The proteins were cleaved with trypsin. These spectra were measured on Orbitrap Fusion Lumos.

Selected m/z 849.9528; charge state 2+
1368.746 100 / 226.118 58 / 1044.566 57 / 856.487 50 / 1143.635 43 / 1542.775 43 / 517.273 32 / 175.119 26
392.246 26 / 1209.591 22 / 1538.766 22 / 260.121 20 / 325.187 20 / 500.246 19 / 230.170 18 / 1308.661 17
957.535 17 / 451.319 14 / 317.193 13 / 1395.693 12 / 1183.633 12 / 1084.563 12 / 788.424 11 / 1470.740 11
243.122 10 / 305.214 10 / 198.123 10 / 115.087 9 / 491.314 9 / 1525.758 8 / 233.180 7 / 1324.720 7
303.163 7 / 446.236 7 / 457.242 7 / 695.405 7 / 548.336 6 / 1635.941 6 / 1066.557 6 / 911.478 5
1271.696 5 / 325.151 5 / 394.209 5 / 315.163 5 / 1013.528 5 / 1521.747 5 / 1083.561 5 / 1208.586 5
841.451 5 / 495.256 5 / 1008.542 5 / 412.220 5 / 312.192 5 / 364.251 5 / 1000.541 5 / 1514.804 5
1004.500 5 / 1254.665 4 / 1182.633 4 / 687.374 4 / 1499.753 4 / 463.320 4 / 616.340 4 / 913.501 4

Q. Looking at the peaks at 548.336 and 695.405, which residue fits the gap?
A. A gap of 147.069 fits phenylalanine (F), residue mass 147.068.

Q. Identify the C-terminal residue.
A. Arginine (R)

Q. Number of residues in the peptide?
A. Its length is 14 residues.

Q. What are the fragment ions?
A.
m/z 175.119: y1
m/z 305.214: whole tag
m/z 364.251: a1
m/z 392.246: b1
m/z 463.320: a2
m/z 491.314: b2
m/z 500.246: y5-NH3
m/z 517.273: y5
m/z 548.336: b3
m/z 616.340: y6
m/z 687.374: y7
m/z 695.405: b4
m/z 788.424: y8
m/z 911.478: b6
m/z 1004.500: y10
m/z 1083.561: b8
m/z 1182.633: b9
m/z 1208.586: y12

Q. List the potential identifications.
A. [TMTpro]-SVGFSETAVPGSTR
Estimated confidence: confident

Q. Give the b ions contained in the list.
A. b1, b2, b3, b4, b6, b8 and b9.